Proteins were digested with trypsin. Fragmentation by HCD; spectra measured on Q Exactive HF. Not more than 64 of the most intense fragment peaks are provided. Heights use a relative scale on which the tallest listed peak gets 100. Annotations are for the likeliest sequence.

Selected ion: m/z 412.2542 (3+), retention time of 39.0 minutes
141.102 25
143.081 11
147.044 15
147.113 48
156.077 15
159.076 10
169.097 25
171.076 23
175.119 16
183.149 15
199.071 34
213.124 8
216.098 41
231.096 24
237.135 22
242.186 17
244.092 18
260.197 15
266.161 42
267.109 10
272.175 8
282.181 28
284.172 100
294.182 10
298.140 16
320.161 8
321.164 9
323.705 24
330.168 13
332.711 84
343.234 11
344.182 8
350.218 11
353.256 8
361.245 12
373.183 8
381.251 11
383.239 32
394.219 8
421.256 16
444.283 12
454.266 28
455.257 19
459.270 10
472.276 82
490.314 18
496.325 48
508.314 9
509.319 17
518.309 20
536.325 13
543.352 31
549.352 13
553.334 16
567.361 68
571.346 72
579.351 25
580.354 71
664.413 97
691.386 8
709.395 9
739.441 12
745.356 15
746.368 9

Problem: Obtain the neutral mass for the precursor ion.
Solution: It is 1233.741 Da, since (m/z − 1.00728) × 3 gives that value.

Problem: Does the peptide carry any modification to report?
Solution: No, none.

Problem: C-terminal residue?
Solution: The residue is lysine (K).

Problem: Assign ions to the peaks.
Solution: {"147.113": "y1 +K", "284.172": "y2 +H", "383.239": "y3 +V", "496.325": "y4 +L", "567.361": "y5 +A", "664.413": "y6 +P", "332.711": "y6++", "242.186": "b2 +KL", "343.234": "b3 +T", "472.276": "b4 +E", "571.346": "b5 +V", "739.441": "b7 +PA", "266.161": "y2-H2O", "454.266": "b4-H2O", "553.334": "b5-H2O", "444.283": "a4", "543.352": "a5", "141.102": "PA-CO internal", "169.097": "PA internal", "231.096": "TE internal", "237.135": "VH internal", "282.181": "PAL internal", "330.168": "TEV internal", "344.182": "LTE internal", "350.218": "LVH internal", "381.251": "VPAL internal", "421.256": "ALVH internal", "518.309": "PALVH internal"}

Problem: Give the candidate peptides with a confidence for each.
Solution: KLTEVPALVHK (confident, 99%)

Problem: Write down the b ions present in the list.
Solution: b2, b3, b4, b5 and b7.

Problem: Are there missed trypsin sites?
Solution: The count is 1, after K1.

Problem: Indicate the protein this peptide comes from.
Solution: Pregnancy zone protein (Pzp, Q61838), residues 898 to 908.

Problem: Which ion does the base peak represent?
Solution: m/z 284.172 represents y2, namely the last 2 residues (HK), charge 1+.